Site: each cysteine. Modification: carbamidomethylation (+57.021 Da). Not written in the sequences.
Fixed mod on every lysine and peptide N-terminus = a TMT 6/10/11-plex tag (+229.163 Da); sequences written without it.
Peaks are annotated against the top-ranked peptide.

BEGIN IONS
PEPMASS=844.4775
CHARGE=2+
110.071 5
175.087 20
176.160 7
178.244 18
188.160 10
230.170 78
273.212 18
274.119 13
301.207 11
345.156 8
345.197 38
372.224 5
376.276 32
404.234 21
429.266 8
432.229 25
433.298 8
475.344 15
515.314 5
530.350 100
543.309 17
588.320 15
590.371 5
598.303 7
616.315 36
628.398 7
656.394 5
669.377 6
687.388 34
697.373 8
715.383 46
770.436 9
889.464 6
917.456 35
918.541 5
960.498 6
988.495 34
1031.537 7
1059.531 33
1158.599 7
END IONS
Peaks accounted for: intact tag 230.170, int(W[Oxidation]A) 274.119, int(W[Oxidation]AA) 345.156, b1 345.197, y1 376.276, a2 404.234, b2 432.229, y2 433.298, y3 530.350, a4 588.320, b4-18 598.303, b4 616.315, a5 687.388, b5-18 697.373, b5 715.383, a6 889.464, b6 917.456, a7 960.498, b7 988.495, a8 1031.537, b8 1059.531, b9 1158.599
Assignment: DSPSVW[Oxidation]AAVPGK, 0.90
Modified residues: oxidation on W6 | Molecular formula: C71[13C]8H124N16[15N]2O22 | Backbone bonds with an ion: 10 of 11 | From protein: Profilin-1 (PFN1, P07737) | Residues: 27-38 | Observed mass: 1686.940 Da | Stretches of unproven order: P3-S4

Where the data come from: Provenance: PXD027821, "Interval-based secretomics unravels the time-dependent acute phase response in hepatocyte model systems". In terms of species, the sample is from Homo sapiens. Sample details: material: secretome (cell culture supernatant). Proteins were proteolysed with trypsin. The mass spectrometer was Q Exactive.